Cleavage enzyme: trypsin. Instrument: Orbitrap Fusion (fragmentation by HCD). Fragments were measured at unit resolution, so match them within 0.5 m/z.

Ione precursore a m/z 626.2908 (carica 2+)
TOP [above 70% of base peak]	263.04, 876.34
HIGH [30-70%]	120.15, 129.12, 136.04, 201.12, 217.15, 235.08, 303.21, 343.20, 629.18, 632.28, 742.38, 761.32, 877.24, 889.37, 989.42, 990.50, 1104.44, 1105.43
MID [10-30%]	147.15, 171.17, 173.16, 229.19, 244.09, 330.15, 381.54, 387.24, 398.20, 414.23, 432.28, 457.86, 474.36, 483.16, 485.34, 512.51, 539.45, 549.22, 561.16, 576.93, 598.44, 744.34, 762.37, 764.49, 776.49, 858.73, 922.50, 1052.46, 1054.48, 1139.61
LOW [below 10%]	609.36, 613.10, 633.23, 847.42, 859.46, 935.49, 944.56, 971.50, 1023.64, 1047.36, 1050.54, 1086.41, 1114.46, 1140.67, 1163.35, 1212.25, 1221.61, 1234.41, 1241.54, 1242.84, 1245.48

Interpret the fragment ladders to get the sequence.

From precursor m/z 626.2908 and charge 2+, the neutral mass comes to 1250.567 Da.

We read the y series from the C-terminus, starting from water plus a proton (19.018):
y1 147.15: +128.13 = K/Q
y 303.21: +156.06 = a mass that would fit R, or G + V
y 432.28: +129.07 = E
y 561.16: +128.88 = E
y 632.28: +71.12 = A
y 761.32: +129.04 = E
y 876.34: +115.02 = D
y 989.42: +113.08 = L/I
y 1104.44: +115.02 = D
Last y ion to MH+: 147.13 = F

Partial sequence: FDLDEAEE[156.06](K/Q). L stands for leucine or isoleucine, which have the same mass.

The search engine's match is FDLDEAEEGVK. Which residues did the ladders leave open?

156.06 Da is GV, whose residues add up to 156.090.
Peptide mass: 1250.567 Da (calculated).

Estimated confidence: 0.99
Labelled peaks: y8 = 876.34; b2 = 263.04; a2 = 235.08; y7 = 761.32; y9 = 989.42; y8 isotope = 877.24; y9 isotope = 990.50; y6 = 632.28; y3 = 303.21; y10 = 1104.44; y1-H2O = 129.12; y1 = 147.15; y5 = 561.16; y7 isotope = 762.37; y2-NH3 = 229.19; y4 = 432.28; y7-NH3 = 744.34; y4-H2O = 414.23; y6 isotope = 633.23; y9-H2O = 971.50; y10-H2O = 1086.41